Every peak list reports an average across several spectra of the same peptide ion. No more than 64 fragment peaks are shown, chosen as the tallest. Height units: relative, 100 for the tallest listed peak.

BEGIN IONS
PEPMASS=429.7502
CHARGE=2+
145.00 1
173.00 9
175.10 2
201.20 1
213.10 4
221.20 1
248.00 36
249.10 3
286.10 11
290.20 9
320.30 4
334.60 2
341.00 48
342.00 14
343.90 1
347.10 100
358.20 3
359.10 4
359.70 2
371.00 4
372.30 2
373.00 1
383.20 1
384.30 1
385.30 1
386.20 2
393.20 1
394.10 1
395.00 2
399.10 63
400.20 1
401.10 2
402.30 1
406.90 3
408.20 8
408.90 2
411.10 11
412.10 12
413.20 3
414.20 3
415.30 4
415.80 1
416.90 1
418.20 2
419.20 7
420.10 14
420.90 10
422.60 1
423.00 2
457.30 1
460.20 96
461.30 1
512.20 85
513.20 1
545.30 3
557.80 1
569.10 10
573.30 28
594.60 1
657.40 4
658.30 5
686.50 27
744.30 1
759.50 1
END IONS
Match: DGILLEAK
Est. probability: 98%
Formula: C38H67N9O13 | Theoretical neutral mass: 857.4858 Da | Bond coverage: 4 of 7 | Order not fixed by the main ion series: D1-G2, E6-K8
Assigned peaks: 347.10 y3 | 460.20 y4 | 573.30 y5 | 686.50 y6 | 173.00 b2 | 286.10 b3 | 399.10 b4 | 512.20 b5 | 400.20 b4 13C | 461.30 y4 13C | 513.20 b5 13C

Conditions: Organism: Rattus norvegicus. Fragment ions were generated by CID. Fragments were measured at unit resolution, so match them within 0.5 m/z.